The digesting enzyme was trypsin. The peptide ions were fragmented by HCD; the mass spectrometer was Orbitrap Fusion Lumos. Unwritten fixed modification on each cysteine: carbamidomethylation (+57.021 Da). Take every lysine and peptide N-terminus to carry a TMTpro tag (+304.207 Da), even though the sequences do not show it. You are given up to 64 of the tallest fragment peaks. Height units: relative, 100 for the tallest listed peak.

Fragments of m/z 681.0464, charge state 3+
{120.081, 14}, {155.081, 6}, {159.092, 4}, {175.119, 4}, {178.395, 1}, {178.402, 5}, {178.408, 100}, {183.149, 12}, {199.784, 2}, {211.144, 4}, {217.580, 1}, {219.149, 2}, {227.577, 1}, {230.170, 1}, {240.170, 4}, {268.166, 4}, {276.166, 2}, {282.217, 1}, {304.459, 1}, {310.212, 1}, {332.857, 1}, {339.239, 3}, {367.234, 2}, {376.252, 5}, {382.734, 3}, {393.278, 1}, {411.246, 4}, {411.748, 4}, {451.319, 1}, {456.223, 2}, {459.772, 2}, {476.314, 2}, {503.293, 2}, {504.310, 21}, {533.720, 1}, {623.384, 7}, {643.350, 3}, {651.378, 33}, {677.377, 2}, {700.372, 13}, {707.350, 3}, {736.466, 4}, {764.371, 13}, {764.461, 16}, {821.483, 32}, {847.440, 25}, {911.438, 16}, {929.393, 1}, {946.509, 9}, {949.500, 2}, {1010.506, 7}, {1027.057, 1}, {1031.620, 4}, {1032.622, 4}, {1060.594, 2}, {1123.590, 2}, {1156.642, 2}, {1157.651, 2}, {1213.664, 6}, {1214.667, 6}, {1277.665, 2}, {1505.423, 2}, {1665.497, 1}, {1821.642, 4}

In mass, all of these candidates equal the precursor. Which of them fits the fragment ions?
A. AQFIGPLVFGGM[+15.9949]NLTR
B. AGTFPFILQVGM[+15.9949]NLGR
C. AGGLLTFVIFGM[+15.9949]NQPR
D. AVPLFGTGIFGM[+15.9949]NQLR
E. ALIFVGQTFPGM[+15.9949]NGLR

Candidate A: AQFIGPLVFGGM[+15.9949]NLTR. The b and y ions that match come to 16 for A, 2 for B, 2 for C, 2 for D and 2 for E.

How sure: 99%
Peak annotations: 120.081 [imm(F)], 155.081 [int(GP)], 175.119 [y1], 183.149 [int(PL-CO)], 211.144 [int(PL)], 268.166 [int(IGP)], 276.166 [y2], 310.212 [int(PLV)], 367.234 [int(GPLV)], 376.252 [b1], 456.223 [y8++], 476.314 [a2], 503.293 [y4], 504.310 [b2], 623.384 [a3], 643.350 [y6-CH4SO], 651.378 [b3], 700.372 [y7-CH4SO], 707.350 [y6], 736.466 [a4], 764.371 [y7], 764.461 [b4], 821.483 [b5], 847.440 [y8-CH4SO], 911.438 [y8], 946.509 [y9-CH4SO], 1010.506 [y9], 1031.620 [b7], 1032.622 [b7 M+1], 1123.590 [y10], 1156.642 [y11-CH4SO], 1157.651 [y11-CH4SO M+1], 1213.664 [y12-CH4SO], 1214.667 [y12-CH4SO M+1], 1277.665 [y12]